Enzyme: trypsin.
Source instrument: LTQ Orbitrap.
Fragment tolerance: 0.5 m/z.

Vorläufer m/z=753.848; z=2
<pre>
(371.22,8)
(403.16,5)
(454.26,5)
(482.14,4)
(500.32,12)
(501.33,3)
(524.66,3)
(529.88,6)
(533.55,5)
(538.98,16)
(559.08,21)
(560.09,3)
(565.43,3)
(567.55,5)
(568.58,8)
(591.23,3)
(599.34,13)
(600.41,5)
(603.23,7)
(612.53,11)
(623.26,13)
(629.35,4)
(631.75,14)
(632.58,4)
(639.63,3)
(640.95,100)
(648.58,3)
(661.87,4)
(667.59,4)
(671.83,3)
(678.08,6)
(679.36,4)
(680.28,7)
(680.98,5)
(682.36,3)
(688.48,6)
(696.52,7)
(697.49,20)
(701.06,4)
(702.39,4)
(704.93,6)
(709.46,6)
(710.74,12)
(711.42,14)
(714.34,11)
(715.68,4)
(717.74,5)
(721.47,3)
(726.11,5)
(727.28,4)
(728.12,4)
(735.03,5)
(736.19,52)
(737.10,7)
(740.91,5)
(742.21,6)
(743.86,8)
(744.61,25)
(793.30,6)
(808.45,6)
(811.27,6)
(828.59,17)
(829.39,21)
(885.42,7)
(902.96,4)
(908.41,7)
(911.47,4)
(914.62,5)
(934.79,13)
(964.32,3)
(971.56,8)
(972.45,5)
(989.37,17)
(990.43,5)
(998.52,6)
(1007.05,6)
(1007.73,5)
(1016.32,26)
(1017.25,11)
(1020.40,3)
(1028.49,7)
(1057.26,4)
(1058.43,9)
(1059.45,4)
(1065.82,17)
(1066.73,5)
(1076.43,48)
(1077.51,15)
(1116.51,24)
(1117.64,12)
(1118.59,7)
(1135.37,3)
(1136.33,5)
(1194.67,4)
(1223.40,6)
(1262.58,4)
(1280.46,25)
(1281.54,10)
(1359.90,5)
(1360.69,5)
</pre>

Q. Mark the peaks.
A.
y3+ +SHK: 371.22
y5+ +VE: 599.34
y6+ +D: 714.34
y7+ +D: 829.39
y8+ +C(+57.02): 989.37
y9+ +S: 1076.43
y9++: 538.98
y10++ +F: 612.53
y11+ +G: 1280.46
y11++: 640.95
y12++ +L: 697.49
b7+: 793.30
b8+ +D: 908.41
y9-H2O+: 1058.43
y11-H2O+: 1262.58
y11-H2O++: 631.75
b5-H2O+ or y4+: 500.32
y5+ iso1: 600.41
y8+ iso1: 990.43
y9+ iso1: 1077.51
y11+ iso1: 1281.54

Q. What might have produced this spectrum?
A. LLGFSC(+57.02)DDVESHK
Estimated confidence: 99%
Not ruled out: n/a

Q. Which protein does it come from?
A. 1-Cys peroxiredoxin B (Os07g0638400, P0C5D1), residues 67 to 79.

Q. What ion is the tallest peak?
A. mz=640.95; ion=y11++; description=the last 11 residues (GFSCDDVESHK), charge 2+